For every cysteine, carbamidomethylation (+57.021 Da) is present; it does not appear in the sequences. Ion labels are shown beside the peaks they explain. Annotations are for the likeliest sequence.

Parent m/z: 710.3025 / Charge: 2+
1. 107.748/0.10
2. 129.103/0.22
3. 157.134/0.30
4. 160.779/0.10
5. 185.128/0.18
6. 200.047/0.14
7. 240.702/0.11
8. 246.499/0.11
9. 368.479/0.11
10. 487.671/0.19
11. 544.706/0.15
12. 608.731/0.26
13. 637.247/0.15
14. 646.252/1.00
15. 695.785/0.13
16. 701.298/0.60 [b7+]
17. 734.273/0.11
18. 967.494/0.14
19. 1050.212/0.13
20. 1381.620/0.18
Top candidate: (ac)-DTQAGSVDEENGR
Probability correct: 60%
Could also be: other 40%
Precursor neutral mass: 1418.590 Da

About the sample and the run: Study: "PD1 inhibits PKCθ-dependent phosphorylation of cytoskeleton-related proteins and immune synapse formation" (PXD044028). Derived from Homo sapiens. Experimental condition: material: primary CD4 T cells; extract: anti-PKCθ immunoprecipitation. Peptides were produced with trypsin as the protease.